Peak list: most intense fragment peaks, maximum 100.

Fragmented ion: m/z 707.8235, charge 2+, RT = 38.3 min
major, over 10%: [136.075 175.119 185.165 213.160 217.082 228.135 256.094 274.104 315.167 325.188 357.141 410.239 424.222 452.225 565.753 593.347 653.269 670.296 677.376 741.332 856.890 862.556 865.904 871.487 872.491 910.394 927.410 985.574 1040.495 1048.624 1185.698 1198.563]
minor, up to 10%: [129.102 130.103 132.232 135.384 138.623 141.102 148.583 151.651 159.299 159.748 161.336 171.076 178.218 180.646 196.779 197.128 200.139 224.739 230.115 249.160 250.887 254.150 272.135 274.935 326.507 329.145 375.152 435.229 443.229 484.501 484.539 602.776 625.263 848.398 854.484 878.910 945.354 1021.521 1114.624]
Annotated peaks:
927.410 → y7
741.332 → y6
1040.495 → y8
1198.563 → y10
452.225 → y4
357.141 → b4-H2O
175.119 → y1
670.296 → y5
217.082 → b2
274.104 → b3
653.269 → y5-NH3
256.094 → b3-H2O
136.075 → immonium Y
375.152 → b4
Proposed peptide: TDGTLWAW[Dioxidation]GYGR [strong, 90%]
Modified residues: dioxidation on W8
Calculated mass: 1413.6313 Da
Share of listed intensity explained: 34%
Bonds covered: 8 of 11
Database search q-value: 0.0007
Source protein: Regulator of chromosome condensation, RCC1 (Fjoh_1189, A5FKP6)
Residues: 86-97
Protein's organism: Flavobacterium johnsoniae
Neutral mass: 1413.632 Da

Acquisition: Organism: Flavobacterium johnsoniae UW101. Conditions of this sample: strain: UW101; extract: SDS-PAGE gel bands, trypsin digest. Proteolysis: trypsin. Data were collected on Orbitrap Fusion Lumos.